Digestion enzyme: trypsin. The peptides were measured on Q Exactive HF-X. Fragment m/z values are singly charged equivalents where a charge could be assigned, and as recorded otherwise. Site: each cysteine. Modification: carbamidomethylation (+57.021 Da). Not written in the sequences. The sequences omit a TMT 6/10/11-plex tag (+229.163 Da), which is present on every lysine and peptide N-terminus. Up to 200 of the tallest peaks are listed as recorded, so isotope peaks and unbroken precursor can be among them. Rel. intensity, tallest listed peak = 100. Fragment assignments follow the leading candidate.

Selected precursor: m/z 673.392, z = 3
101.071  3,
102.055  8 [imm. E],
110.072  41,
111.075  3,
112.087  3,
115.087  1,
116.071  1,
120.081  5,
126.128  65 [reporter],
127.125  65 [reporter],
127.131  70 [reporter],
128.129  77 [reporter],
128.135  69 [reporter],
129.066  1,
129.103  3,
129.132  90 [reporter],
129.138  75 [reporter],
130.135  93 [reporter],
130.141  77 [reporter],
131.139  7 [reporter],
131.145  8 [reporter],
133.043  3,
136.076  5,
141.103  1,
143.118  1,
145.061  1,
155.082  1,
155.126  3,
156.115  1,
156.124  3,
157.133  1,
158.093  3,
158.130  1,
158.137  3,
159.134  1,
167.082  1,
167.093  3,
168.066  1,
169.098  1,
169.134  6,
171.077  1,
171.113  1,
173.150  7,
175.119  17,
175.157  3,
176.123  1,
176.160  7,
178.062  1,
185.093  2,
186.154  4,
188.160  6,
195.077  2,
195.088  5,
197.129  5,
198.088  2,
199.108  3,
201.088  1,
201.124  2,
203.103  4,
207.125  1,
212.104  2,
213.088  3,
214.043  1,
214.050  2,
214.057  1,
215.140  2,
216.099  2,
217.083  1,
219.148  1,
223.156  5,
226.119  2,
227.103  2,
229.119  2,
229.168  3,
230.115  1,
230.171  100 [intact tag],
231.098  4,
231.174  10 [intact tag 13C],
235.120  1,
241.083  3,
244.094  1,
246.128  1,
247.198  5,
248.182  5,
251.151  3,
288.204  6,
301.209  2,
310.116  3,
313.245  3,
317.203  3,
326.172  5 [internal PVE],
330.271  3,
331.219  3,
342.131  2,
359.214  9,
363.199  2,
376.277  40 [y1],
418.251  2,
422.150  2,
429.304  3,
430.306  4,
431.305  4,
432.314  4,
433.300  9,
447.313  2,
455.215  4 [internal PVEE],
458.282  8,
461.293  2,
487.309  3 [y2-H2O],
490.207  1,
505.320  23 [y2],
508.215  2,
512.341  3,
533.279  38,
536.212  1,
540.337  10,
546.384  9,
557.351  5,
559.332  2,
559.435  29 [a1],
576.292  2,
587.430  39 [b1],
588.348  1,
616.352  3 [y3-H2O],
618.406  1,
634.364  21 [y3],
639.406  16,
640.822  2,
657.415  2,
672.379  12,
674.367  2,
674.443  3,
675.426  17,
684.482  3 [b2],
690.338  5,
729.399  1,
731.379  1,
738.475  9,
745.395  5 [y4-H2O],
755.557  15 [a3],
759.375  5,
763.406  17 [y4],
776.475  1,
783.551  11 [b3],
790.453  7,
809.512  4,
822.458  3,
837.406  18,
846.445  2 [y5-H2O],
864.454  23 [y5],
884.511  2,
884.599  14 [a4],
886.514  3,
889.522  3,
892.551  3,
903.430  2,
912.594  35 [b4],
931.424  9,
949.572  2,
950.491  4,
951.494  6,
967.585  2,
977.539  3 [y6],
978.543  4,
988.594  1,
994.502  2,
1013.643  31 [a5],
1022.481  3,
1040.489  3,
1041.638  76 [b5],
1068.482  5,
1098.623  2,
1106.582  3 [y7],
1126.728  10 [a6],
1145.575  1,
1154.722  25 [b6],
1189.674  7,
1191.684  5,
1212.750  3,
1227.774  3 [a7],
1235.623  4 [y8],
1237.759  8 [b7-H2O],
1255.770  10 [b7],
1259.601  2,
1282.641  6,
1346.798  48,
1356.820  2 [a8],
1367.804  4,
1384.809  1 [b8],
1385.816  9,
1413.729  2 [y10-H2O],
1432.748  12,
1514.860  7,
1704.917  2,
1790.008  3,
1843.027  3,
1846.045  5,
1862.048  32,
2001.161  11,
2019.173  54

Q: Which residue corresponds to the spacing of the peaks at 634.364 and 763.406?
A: The gap comes to 129.042. The residue that fits is glutamate (E), residue mass 129.043.

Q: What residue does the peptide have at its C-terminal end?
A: K, that is, lysine.

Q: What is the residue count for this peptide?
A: Residue count: 11.

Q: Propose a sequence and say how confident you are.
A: KPVEELTEEEK
Assignment confidence: 99%
Other possibilities: none

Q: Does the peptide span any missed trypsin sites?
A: No, none.

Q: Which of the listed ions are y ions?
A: y1, y2, y3, y4, y5, y6, y7 and y8.